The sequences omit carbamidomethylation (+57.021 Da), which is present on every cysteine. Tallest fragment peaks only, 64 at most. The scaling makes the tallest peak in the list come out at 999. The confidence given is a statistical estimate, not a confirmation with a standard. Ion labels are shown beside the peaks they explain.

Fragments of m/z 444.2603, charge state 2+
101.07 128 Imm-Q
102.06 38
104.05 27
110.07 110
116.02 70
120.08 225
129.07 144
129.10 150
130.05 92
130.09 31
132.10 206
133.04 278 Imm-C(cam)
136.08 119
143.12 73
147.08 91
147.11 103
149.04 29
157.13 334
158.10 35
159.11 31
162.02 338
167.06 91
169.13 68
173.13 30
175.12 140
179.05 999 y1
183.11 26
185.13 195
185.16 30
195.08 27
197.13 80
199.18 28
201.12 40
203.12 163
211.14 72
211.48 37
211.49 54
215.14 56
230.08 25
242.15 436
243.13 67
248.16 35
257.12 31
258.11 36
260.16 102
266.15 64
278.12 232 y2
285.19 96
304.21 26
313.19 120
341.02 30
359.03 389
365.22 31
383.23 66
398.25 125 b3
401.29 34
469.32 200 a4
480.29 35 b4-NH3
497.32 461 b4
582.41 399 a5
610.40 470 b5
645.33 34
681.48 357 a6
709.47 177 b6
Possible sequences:
#1 RLQVIVC - 90%
PTMs: only the fixed ones; Protein's organism: Homo sapiens; Peptide ends: one end was not made by the enzyme; Residues whose order the peaks leave open: R1-Q3

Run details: Origin (species): Homo sapiens. Label-free quantitative proteomics of microvessels isolated from human brain samples to measure drug-metabolizing enzymes, transporters and other proteins for use in physiologically based pharmacokinetic models. The samples are individual donor brains. The sample: material: brain microvessels; extract: tryptic peptides (FASP). Digest: trypsin. MS2 spectra: HCD, acquired on Q Exactive HF.